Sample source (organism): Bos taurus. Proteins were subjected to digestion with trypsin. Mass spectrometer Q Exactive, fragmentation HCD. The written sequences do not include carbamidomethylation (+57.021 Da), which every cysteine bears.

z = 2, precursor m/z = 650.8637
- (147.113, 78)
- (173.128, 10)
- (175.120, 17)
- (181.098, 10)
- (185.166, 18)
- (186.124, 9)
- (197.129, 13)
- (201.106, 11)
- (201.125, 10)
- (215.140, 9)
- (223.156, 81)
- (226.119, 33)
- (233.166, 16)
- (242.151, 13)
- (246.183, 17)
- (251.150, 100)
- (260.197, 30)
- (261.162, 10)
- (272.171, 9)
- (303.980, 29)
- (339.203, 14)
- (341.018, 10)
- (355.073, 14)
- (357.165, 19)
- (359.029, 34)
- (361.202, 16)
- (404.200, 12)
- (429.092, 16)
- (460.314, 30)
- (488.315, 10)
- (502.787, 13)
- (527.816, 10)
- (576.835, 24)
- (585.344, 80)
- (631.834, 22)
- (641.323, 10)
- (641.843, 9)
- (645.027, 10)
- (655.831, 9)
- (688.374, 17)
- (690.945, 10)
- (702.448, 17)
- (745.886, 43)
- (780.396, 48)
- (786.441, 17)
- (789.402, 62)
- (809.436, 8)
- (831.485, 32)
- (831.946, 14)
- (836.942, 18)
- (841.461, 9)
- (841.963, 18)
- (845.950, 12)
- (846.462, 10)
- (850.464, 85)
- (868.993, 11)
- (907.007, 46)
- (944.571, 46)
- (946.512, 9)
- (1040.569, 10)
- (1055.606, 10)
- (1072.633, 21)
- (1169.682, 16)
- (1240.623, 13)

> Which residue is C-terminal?
Lysine (K)

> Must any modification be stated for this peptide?
No reportable modification.

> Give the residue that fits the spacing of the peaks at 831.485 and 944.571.
It works out to 113.086, which fits leucine or isoleucine (L/I) (residue mass 113.084).

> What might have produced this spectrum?
MPQLETLEIVK (high)

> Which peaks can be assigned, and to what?
y1+ = 147.113 | a2+ = 201.106 | y2+ = 246.183 | int PQL = 339.203 | b3+ = 357.165 | y4+ = 488.315 | y9-H2O++ = 527.816 | y10-NH3++ = 576.835 | y10++ = 585.344 | y6+ = 702.448 | y7+ = 831.485 | y8+ = 944.571 | y9-NH3+ = 1055.606 | y9+ = 1072.633 | y10+ = 1169.682

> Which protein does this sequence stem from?
Pyruvate dehydrogenase phosphatase regulatory subunit, mitochondrial (PDPR, O46504), residues 342 to 352 (shared; other genes: 1).

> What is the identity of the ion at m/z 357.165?
The ion b3+ gives the peak at m/z 357.165; it corresponds to the first 3 residues (MPQ), charge 1+.